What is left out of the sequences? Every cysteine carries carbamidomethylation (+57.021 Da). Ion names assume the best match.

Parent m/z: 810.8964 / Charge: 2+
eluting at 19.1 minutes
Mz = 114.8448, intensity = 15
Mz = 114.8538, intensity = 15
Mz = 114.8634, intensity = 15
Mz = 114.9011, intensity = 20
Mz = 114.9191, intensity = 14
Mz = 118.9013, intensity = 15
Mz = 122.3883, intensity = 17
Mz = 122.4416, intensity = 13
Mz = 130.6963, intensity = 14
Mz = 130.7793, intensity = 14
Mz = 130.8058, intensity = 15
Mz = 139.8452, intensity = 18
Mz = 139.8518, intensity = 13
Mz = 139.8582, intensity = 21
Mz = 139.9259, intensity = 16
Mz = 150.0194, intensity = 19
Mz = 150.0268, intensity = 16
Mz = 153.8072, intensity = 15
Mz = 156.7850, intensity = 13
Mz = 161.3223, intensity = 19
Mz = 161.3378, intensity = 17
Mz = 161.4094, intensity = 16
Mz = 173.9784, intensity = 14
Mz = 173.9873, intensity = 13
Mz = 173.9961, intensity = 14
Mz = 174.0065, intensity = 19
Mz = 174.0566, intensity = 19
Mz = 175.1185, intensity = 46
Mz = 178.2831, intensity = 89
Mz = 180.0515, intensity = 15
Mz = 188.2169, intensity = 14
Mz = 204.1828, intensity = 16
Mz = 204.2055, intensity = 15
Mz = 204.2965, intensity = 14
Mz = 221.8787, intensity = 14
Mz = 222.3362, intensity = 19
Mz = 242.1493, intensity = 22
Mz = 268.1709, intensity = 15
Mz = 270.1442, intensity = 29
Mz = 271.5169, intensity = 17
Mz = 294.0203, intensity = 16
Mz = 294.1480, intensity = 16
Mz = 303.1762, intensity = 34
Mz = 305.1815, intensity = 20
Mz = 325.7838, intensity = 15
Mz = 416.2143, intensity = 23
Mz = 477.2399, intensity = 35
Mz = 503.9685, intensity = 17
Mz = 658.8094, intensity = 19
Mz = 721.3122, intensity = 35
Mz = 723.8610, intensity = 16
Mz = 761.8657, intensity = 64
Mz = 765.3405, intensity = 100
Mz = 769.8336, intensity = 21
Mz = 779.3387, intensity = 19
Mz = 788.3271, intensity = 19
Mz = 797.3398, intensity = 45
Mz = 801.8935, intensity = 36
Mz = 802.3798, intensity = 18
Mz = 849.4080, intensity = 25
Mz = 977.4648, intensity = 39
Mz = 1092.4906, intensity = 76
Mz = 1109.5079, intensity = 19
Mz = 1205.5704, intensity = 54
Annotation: 175.1185 y1 +R, 477.2399 y4 +SQS, 721.3122 y6 +ED, 849.4080 y7 +K, 977.4648 y8 +Q, 1092.4906 y9 +D, 1205.5704 y10 +L, 723.8610 y12^2 +LQ, 416.2143 b4, 658.8094 y11-NH3^2, 270.1442 b3-H2O, 801.8935 precursor-H2O^2, 802.3798 precursor-NH3^2
Hits:
1) SSLQLDQKEDSQSR	confident
Modified residues: none
Monoisotopic mass: 1619.7751 Da
Explained intensity: 29%
Backbone bonds with an ion: 8 of 13
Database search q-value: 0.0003
Protein match: Arf-GAP with SH3 domain, ANK repeat and PH domain-containing protein 1 (ASAP1, Q9ULH1)
Location: 295-308
Measured neutral mass: 1619.778 Da

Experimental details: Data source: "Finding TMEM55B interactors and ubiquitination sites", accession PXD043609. The biological material was derived from Homo sapiens. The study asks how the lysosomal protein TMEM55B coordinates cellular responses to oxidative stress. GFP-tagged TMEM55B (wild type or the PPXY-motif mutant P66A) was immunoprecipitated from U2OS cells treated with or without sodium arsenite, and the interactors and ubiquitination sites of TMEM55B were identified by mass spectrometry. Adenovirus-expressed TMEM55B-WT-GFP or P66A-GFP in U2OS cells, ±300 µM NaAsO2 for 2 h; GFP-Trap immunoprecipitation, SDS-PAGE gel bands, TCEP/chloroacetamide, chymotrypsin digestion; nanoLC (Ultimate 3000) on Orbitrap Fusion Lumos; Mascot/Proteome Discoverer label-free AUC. The sample: strain: U2OS; material: cells; genotype: overexpression of TMEM55B-GFP; extract: GFP immunoprecipitation, gel bands. The instrument in this experiment was Orbitrap Fusion Lumos; ions were fragmented by HCD.